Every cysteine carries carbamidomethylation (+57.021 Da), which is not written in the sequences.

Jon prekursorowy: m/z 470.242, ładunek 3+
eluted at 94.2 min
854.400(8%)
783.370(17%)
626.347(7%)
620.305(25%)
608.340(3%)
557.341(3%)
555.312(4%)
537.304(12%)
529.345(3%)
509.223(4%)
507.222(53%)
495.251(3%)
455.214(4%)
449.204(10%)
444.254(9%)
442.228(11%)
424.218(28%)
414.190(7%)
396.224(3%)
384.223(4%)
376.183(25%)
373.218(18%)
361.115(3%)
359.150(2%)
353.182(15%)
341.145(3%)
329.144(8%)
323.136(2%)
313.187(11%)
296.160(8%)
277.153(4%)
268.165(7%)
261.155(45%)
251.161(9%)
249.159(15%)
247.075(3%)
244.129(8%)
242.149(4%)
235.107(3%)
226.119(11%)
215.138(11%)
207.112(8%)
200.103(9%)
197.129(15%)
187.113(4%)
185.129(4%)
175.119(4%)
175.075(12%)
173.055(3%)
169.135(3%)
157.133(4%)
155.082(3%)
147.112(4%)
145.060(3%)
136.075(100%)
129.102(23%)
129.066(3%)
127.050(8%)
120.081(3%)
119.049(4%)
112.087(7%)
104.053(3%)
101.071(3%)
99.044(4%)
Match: ELAGALAYIMDNK (99%)
Modifications: none
Share of listed intensity explained: 73%
Protein match: Helicase-like transcription factor (HLTF, Q14527)
Location: 114-126
Order not shown by the fragments: E1-A5
Interpreted peaks: 101.071 internal AG-CO, 104.053 imm. M, 129.066 internal AG, 129.102 y1-H2O, 136.075 imm. Y, 147.112 y1, 157.133 internal LA-CO, 185.129 internal LA, 200.103 internal AGA, 207.112 internal AY-CO, 215.138 a2, 235.107 internal AY, 242.149 internal LAG, 244.129 y2-NH3, 247.075 internal MD, 249.159 internal YI-CO, 261.155 y2, 277.153 internal YI, 296.160 b3-H2O, 313.187 internal LAGA, 353.182 b4-H2O, 361.115 internal MDN, 376.183 y3, 424.218 b5-H2O, 442.228 b5, 507.222 y4, 537.304 b6-H2O, 555.312 b6, 608.340 b7-H2O, 620.305 y5, 626.347 b7, 783.370 y6, 854.400 y7

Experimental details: The sample was sourced from Homo sapiens. Conditions of this sample: method: label-free. Proteins were proteolysed with trypsin. The fragments were produced by HCD.